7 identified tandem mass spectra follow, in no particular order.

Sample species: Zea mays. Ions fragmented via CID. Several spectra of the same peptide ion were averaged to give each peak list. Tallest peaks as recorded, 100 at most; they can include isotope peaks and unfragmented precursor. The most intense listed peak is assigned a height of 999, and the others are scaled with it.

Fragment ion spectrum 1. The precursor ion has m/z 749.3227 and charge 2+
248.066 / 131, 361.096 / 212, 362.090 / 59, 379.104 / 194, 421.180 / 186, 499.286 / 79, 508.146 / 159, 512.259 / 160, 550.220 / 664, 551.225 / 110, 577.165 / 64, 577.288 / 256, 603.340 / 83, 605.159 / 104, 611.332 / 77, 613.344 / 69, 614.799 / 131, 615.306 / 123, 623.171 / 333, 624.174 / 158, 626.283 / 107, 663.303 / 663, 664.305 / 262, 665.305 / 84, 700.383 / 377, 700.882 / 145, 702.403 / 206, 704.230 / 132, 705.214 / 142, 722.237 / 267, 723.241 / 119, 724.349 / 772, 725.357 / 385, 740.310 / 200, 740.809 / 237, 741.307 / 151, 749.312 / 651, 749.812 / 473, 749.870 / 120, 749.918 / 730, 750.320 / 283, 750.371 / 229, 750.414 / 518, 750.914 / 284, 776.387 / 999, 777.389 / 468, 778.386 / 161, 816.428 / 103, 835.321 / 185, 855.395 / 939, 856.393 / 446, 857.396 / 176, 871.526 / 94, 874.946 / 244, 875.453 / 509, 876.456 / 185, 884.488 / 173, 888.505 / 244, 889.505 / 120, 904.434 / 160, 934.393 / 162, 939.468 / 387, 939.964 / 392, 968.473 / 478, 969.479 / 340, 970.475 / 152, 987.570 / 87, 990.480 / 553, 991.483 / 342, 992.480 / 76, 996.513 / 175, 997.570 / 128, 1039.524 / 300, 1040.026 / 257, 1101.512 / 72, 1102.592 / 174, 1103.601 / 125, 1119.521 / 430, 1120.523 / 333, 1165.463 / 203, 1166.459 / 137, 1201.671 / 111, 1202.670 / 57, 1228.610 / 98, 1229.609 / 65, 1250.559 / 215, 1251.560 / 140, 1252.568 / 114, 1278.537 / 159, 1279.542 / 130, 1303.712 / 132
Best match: C[+57.0215]SMEDVLLEMDR (confidence 0.99)
Matched intensity: 47% | Backbone bonds with an ion: 8 of 11
Interpreted peaks: {"421.180": "y3", "550.220": "y4", "663.303": "y5", "776.387": "y6", "875.453": "y7", "990.480": "y8", "1119.521": "y9", "1250.559": "y10", "248.066": "b2", "379.104": "b3", "508.146": "b4", "623.171": "b5", "722.237": "b6", "835.321": "b7", "1101.512": "y9-H2O", "361.096": "b3-H2O", "605.159": "b5-H2O", "704.230": "b6-H2O", "740.310": "precursor-H2O 2+", "749.312": "precursor 2+", "551.225": "y4 M+1", "624.174": "b5 M+1", "664.305": "y5 M+1", "665.305": "y5 M+2", "723.241": "b6 M+1", "740.809": "precursor-H2O 2+ M+1", "741.307": "precursor-H2O 2+ M+2", "749.812": "precursor 2+ M+1", "750.320": "precursor 2+ M+2", "777.389": "y6 M+1", "778.386": "y6 M+2", "876.456": "y7 M+1", "991.483": "y8 M+1", "992.480": "y8 M+2", "1120.523": "y9 M+1", "1251.560": "y10 M+1", "1252.568": "y10 M+2"}

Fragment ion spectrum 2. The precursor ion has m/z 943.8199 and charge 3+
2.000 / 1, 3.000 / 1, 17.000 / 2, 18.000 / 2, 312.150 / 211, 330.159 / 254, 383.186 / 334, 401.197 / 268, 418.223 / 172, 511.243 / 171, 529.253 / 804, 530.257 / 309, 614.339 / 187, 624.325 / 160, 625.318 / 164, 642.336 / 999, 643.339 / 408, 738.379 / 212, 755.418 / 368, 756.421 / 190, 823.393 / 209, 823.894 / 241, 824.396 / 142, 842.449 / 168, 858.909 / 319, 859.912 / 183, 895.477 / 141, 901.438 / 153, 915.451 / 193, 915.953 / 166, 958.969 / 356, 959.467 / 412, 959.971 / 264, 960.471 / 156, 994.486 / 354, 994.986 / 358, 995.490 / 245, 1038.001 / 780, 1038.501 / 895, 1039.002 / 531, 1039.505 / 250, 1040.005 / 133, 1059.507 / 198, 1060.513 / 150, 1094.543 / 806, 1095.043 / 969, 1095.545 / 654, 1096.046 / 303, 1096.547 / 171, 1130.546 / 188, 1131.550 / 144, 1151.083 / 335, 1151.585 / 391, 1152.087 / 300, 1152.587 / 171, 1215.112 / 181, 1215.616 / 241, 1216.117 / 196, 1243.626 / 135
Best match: DITAQIISASIAGDMVLASAYSHELPR (confidence 0.99)
Matched intensity: 95% | Backbone bonds with an ion: 15 of 26
Interpreted peaks: {"738.379": "y6", "901.438": "y7", "1059.507": "y9", "1130.546": "y10", "1243.626": "y11", "823.393": "y15 2+", "858.909": "y16 2+", "915.451": "y17 2+", "958.969": "y18 2+", "994.486": "y19 2+", "1038.001": "y20 2+", "1094.543": "y21 2+", "1151.083": "y22 2+", "1215.112": "y23 2+", "330.159": "b3", "401.197": "b4", "529.253": "b5", "642.336": "b6", "755.418": "b7", "842.449": "b8", "312.150": "b3-H2O", "383.186": "b4-H2O", "511.243": "b5-H2O", "624.325": "b6-H2O", "895.477": "b9-H2O", "614.339": "a6", "530.257": "b5 M+1", "643.339": "b6 M+1", "756.421": "b7 M+1", "823.894": "y15 2+ M+1", "824.396": "y15 2+ M+2", "915.953": "y17 2+ M+1", "959.467": "y18 2+ M+1", "959.971": "y18 2+ M+2", "960.471": "y18 2+ M+3", "994.986": "y19 2+ M+1", "995.490": "y19 2+ M+2", "1038.501": "y20 2+ M+1", "1039.002": "y20 2+ M+2", "1039.505": "y20 2+ M+3", "1060.513": "y9 M+1", "1095.043": "y21 2+ M+1", "1095.545": "y21 2+ M+2", "1096.046": "y21 2+ M+3", "1131.550": "y10 M+1", "1151.585": "y22 2+ M+1", "1152.087": "y22 2+ M+2", "1152.587": "y22 2+ M+3", "1215.616": "y23 2+ M+1", "1216.117": "y23 2+ M+2"}

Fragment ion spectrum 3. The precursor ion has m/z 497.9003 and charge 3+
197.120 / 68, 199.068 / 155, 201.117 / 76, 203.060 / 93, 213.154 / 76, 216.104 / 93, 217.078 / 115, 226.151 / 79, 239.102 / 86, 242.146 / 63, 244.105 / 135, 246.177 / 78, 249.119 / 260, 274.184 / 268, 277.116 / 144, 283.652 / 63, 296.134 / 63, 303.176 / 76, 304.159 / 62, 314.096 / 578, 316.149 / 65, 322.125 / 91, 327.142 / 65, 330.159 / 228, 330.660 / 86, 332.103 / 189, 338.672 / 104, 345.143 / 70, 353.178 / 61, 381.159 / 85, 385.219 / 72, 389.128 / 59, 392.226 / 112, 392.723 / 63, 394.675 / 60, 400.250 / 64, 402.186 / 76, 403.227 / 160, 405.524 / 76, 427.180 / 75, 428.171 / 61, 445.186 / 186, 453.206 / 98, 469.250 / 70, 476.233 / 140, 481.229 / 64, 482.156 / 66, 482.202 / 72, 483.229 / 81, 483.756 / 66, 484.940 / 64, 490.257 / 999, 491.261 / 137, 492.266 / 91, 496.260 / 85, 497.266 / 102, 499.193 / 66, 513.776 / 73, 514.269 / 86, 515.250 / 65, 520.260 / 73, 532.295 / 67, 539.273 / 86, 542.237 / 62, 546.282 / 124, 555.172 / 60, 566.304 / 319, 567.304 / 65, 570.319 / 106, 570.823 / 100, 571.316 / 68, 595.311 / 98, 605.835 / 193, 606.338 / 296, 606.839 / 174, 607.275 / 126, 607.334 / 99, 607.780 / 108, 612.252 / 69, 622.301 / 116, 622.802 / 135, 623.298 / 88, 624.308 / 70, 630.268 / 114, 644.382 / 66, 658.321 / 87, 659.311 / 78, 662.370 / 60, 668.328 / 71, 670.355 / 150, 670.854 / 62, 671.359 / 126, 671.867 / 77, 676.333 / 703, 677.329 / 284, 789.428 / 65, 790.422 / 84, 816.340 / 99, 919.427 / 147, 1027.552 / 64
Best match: DSELQGWWSEVR (confidence 0.99)
Matched intensity: 41% | Backbone bonds with an ion: 9 of 11
Interpreted peaks: {"274.184": "y2", "403.227": "y3", "490.257": "y4", "676.333": "y5", "338.672": "y5 2+", "919.427": "y7", "203.060": "b2", "332.103": "b3", "445.186": "b4", "630.268": "b6", "816.340": "b7", "385.219": "y3-H2O", "658.321": "y5-H2O", "659.311": "y5-NH3", "330.159": "y5-NH3 2+", "515.250": "y8-H2O 2+", "314.096": "b3-H2O", "427.180": "b4-H2O", "612.252": "b6-H2O", "316.149": "SEV internal", "330.660": "y5-NH3 2+ M+1", "491.261": "y4 M+1", "492.266": "y4 M+2", "677.329": "y5 M+1"}

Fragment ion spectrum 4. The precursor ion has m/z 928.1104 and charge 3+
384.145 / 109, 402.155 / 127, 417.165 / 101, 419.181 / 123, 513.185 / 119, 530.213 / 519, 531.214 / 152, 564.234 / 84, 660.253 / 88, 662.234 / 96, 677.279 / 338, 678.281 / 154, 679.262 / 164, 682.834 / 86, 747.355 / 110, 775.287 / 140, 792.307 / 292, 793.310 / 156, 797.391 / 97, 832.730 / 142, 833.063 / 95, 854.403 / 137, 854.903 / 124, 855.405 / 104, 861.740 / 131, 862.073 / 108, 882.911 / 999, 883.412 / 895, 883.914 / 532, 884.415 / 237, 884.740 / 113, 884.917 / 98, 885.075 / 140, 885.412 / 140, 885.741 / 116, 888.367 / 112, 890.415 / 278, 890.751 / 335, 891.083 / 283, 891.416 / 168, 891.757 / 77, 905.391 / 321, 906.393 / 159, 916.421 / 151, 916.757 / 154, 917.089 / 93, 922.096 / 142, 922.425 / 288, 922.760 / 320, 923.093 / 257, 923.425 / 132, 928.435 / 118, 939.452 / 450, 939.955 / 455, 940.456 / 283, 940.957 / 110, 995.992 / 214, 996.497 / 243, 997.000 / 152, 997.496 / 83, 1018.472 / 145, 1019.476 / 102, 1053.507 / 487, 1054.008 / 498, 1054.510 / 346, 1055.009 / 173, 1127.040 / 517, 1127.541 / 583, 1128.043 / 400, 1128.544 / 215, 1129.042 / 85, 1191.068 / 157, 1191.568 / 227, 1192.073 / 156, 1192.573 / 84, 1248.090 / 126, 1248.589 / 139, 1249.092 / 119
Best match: [+42.0106]-ASSNQFDLLGDVENDDPAHLLAAAEK (confidence 0.90)
Matched intensity: 86% | Backbone bonds with an ion: 11 of 25
Interpreted peaks: {"682.834": "y13 2+", "747.355": "y14 2+", "854.403": "y16 2+", "882.911": "y17 2+", "939.452": "y18 2+", "995.992": "y19 2+", "1053.507": "y20 2+", "1127.040": "y21 2+", "1191.068": "y22 2+", "1248.090": "y23 2+", "890.415": "y25 3+", "402.155": "b4", "530.213": "b5", "677.279": "b6", "792.307": "b7", "905.391": "b8", "1018.472": "b9", "384.145": "b4-H2O", "513.185": "b5-NH3", "660.253": "b6-NH3", "888.367": "b8-NH3", "922.096": "precursor-H2O 3+", "922.425": "precursor-NH3 3+", "417.165": "SSNQ internal", "531.214": "b5 M+1", "678.281": "b6 M+1", "793.310": "b7 M+1", "854.903": "y16 2+ M+1", "855.405": "y16 2+ M+2", "883.412": "y17 2+ M+1", "883.914": "y17 2+ M+2", "884.415": "y17 2+ M+3", "890.751": "y25 3+ M+1", "891.083": "y25 3+ M+2", "891.416": "y25 3+ M+3", "906.393": "b8 M+1", "922.760": "precursor-NH3 3+ M+1", "923.093": "precursor-NH3 3+ M+2", "923.425": "precursor-NH3 3+ M+3", "939.955": "y18 2+ M+1", "940.456": "y18 2+ M+2", "940.957": "y18 2+ M+3", "996.497": "y19 2+ M+1", "997.000": "y19 2+ M+2", "997.496": "y19 2+ M+3", "1019.476": "b9 M+1", "1054.008": "y20 2+ M+1", "1054.510": "y20 2+ M+2", "1055.009": "y20 2+ M+3", "1127.541": "y21 2+ M+1", "1128.043": "y21 2+ M+2", "1128.544": "y21 2+ M+3", "1191.568": "y22 2+ M+1", "1192.073": "y22 2+ M+2", "1192.573": "y22 2+ M+3", "1248.589": "y23 2+ M+1", "1249.092": "y23 2+ M+2"}

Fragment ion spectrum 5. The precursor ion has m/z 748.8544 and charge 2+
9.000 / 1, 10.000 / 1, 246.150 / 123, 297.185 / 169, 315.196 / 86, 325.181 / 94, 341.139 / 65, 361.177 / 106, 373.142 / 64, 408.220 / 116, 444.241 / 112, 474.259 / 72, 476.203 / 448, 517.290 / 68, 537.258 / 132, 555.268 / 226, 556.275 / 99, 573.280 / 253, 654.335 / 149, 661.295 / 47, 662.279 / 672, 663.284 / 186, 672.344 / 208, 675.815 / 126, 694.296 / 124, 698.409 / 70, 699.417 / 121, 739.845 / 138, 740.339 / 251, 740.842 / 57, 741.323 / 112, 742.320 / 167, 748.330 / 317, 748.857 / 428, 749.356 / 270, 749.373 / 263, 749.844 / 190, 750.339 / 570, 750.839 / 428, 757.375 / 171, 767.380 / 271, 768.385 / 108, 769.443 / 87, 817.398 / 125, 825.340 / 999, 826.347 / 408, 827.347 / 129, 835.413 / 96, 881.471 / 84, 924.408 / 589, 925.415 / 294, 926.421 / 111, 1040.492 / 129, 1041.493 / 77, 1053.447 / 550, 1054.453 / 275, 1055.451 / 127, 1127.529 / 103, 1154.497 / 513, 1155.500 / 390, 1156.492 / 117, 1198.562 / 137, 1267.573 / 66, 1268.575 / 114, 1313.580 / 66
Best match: AGTLTEVYWN[+0.9840]DAR (confidence 0.99)
Matched intensity: 58% | Backbone bonds with an ion: 9 of 12
Interpreted peaks: {"246.150": "y2", "361.177": "y3", "476.203": "y4", "662.279": "y5", "825.340": "y6", "924.408": "y7", "1053.447": "y8", "1154.497": "y9", "1267.573": "y10", "444.241": "b5", "573.280": "b6", "672.344": "b7", "835.413": "b8", "675.815": "y11-H2O 2+", "325.181": "b4-H2O", "555.268": "b6-H2O", "654.335": "b7-H2O", "817.398": "b8-H2O", "739.845": "precursor-H2O 2+", "556.275": "b6-H2O M+1", "663.284": "y5 M+1", "826.347": "y6 M+1", "827.347": "y6 M+2", "925.415": "y7 M+1", "926.421": "y7 M+2", "1054.453": "y8 M+1", "1055.451": "y8 M+2", "1155.500": "y9 M+1", "1156.492": "y9 M+2"}

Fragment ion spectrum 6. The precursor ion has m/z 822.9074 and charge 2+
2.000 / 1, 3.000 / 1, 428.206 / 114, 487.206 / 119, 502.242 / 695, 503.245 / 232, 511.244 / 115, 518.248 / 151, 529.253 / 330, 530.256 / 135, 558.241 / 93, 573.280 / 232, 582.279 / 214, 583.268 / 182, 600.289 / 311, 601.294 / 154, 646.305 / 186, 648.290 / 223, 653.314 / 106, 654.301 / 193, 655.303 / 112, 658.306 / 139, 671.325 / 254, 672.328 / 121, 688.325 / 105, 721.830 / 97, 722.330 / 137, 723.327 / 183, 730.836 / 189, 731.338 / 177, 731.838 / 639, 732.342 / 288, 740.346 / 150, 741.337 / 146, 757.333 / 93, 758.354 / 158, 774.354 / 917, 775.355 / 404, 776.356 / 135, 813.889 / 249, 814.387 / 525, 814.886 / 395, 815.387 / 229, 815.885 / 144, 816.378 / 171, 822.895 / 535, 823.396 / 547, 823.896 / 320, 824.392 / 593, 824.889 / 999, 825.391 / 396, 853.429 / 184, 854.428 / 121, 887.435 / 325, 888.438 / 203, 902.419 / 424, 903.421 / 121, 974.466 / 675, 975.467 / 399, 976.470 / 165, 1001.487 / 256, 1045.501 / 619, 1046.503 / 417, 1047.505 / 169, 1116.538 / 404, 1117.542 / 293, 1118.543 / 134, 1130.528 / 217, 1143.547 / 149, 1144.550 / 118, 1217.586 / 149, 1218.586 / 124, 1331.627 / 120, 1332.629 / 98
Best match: AIENTAASISNAPEEK (confidence 0.99)
Matched intensity: 75% | Backbone bonds with an ion: 10 of 15
Interpreted peaks: {"502.242": "y4", "573.280": "y5", "774.354": "y7", "887.435": "y8", "974.466": "y9", "1045.501": "y10", "1116.538": "y11", "1217.586": "y12", "1331.627": "y13", "730.836": "y14 2+", "428.206": "b4", "529.253": "b5", "600.289": "b6", "671.325": "b7", "758.354": "b8", "1143.547": "b12", "757.333": "y7-NH3", "721.830": "y14-H2O 2+", "722.330": "y14-NH3 2+", "511.244": "b5-H2O", "582.279": "b6-H2O", "583.268": "b6-NH3", "653.314": "b7-H2O", "654.301": "b7-NH3", "740.346": "b8-H2O", "741.337": "b8-NH3", "853.429": "b9-H2O", "813.889": "precursor-H2O 2+", "814.387": "precursor-NH3 2+", "822.895": "precursor 2+", "503.245": "y4 M+1", "530.256": "b5 M+1", "601.294": "b6 M+1", "655.303": "b7-NH3 M+1", "672.328": "b7 M+1", "731.338": "y14 2+ M+1", "775.355": "y7 M+1", "776.356": "y7 M+2", "814.886": "precursor-NH3 2+ M+1", "815.387": "precursor-NH3 2+ M+2", "815.885": "precursor-NH3 2+ M+3", "823.396": "precursor 2+ M+1", "823.896": "precursor 2+ M+2", "824.392": "precursor 2+ M+3", "854.428": "b9-H2O M+1", "888.438": "y8 M+1", "975.467": "y9 M+1", "976.470": "y9 M+2", "1046.503": "y10 M+1", "1047.505": "y10 M+2", "1117.542": "y11 M+1", "1118.543": "y11 M+2", "1144.550": "b12 M+1", "1218.586": "y12 M+1", "1332.629": "y13 M+1"}

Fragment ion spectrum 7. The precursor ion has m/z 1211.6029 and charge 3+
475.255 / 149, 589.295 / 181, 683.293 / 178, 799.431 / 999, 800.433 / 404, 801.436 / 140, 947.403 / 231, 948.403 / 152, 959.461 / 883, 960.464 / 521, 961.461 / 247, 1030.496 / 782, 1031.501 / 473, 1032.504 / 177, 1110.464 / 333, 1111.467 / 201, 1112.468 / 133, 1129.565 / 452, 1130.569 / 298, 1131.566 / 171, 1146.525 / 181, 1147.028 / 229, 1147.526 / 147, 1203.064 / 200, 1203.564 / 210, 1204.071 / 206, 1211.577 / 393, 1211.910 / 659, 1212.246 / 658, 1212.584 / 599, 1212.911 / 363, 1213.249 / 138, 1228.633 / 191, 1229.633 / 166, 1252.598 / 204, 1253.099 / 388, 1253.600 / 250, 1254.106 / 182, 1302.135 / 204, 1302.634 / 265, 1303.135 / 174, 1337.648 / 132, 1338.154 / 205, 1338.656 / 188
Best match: ATYPSYTYYPSVVELAANSDVLVVAC[+57.0215]PLNAQTR (confidence 0.90)
Matched intensity: 72% | Backbone bonds with an ion: 10 of 32
Interpreted peaks: {"475.255": "y4", "589.295": "y5", "799.431": "y7", "959.461": "y8", "1030.496": "y9", "1129.565": "y10", "1228.633": "y11", "683.293": "b6", "947.403": "b8", "1110.464": "b9", "1211.577": "precursor 3+", "800.433": "y7 M+1", "801.436": "y7 M+2", "948.403": "b8 M+1", "960.464": "y8 M+1", "961.461": "y8 M+2", "1031.501": "y9 M+1", "1032.504": "y9 M+2", "1111.467": "b9 M+1", "1112.468": "b9 M+2", "1130.569": "y10 M+1", "1131.566": "y10 M+2", "1211.910": "precursor 3+ M+1", "1212.246": "precursor 3+ M+2", "1212.584": "precursor 3+ M+3", "1229.633": "y11 M+1"}